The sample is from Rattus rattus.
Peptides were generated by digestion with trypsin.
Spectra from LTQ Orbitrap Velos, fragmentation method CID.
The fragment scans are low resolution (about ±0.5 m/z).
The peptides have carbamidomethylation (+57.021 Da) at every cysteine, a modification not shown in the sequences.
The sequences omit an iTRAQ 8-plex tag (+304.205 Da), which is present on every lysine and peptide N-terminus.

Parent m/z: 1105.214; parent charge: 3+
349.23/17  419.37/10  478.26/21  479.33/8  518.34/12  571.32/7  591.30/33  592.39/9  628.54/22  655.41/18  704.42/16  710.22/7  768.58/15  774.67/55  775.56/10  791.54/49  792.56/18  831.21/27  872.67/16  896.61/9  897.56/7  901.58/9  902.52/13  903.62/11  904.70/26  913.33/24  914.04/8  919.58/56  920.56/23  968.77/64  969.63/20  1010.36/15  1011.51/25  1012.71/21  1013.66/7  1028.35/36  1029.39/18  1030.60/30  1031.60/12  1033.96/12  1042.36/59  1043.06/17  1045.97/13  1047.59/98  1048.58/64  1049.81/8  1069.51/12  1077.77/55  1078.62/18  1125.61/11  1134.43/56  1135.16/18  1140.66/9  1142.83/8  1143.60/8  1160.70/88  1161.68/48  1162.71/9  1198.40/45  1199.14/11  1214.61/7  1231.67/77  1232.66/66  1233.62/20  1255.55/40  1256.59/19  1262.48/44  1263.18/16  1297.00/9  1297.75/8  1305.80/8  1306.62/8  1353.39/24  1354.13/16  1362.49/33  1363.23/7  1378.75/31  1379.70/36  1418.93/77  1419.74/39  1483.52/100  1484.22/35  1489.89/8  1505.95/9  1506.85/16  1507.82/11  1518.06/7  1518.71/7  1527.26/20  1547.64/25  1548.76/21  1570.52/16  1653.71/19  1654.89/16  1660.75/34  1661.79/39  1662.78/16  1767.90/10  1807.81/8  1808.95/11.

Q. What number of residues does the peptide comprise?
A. Residues: 25.

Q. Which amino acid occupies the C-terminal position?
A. R, arginine.

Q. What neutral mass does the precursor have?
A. The expression (m/z − 1.00728) × 3 evaluates to 3312.620 Da.

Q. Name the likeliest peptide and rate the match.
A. NVHLQDEDYEIM[Oxidation]QFAIQQSLLESSR, 99%

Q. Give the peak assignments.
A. y3 = 349.23; b1 = 419.37; y4 = 478.26; y4 iso1 = 479.33; b2 = 518.34; y5 = 591.30; y5 iso1 = 592.39; b8++ = 628.54; b3 = 655.41; y6 = 704.42; b9++ = 710.22; b4 = 768.58; b10++ = 774.67; y7 = 791.54; y7 iso1 = 792.56; b11++ = 831.21; b5 = 896.61; y8-H2O = 901.58; y8-NH3 = 902.52; b12++ = 904.70; y8 = 919.58; y8 iso1 = 920.56; b13++ = 968.77; b6 = 1011.51; b14++ = 1042.36; y9 = 1047.59; y9 iso1 = 1048.58; b15++ = 1077.77; b16++ = 1134.43; b7 = 1140.66; y10 = 1160.70; y10 iso1 = 1161.68; b17++ = 1198.40; y11-NH3 = 1214.61; y11 = 1231.67; y11 iso1 = 1232.66; b8 = 1255.55; b8 iso1 = 1256.59; b18++ = 1262.48; b19++ = 1305.80; b20-H2O++ = 1353.39; b20++ = 1362.49; y12 = 1378.75; b21++ = 1418.93; b22++ = 1483.52; y13-NH3 = 1489.89; y13 = 1506.85; y13 iso1 = 1507.82; b23-H2O++ = 1518.06; b10 = 1547.64; b10 iso1 = 1548.76; b24++ = 1570.52; y14 = 1653.71; y14 iso1 = 1654.89; b11 = 1660.75; b11 iso1 = 1661.79; b12 = 1807.81; b12 iso1 = 1808.95

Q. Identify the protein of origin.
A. Ankyrin repeat domain 13a (Ankrd13a, A0A8I5ZL63, Rattus norvegicus), residues 696 to 720.